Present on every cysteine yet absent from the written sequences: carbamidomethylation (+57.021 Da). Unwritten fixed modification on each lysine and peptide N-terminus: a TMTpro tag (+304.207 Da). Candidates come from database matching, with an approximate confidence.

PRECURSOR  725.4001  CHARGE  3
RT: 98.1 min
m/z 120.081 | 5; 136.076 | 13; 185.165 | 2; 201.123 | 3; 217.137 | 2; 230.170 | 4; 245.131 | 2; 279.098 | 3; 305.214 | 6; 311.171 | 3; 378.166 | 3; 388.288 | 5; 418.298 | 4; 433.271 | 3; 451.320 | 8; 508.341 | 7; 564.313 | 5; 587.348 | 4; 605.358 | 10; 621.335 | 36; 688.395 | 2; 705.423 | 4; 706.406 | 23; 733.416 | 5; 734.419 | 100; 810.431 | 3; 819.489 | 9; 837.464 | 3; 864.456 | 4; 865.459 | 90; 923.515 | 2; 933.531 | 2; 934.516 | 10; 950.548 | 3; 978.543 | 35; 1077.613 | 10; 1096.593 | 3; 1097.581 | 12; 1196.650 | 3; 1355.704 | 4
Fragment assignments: 136.076 -> imm. Y, 217.137 -> int IM-CO, 245.131 -> int IM, 279.098 -> int YD, 305.214 -> whole tag, 378.166 -> int VYD, 433.271 -> b2, 451.320 -> y1, 508.341 -> y2, 564.313 -> b3, 587.348 -> y3-H2O, 605.358 -> y3, 621.335 -> b4, 688.395 -> y4-H2O, 706.406 -> y4, 734.419 -> b5, 819.489 -> y5, 837.464 -> a6, 865.459 -> b6, 934.516 -> y6, 950.548 -> a7, 978.543 -> b7, 1077.613 -> b8, 1097.581 -> y7, 1196.650 -> y8, 1355.704 -> b10
Candidate: GAMGIMLVYDITN[Ammonia-loss]GK (75%)

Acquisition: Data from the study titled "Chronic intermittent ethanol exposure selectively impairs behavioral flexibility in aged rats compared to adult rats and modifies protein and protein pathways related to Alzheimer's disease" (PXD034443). Taxonomy: Rattus norvegicus. Recorded for this sample: material: hippocampus; time: young adult (8 weeks old at start); tmt mix: ethanol gavage and water gavage rats; fraction: 18. Proteolytic enzyme: trypsin. MS/MS acquired on Q Exactive HF.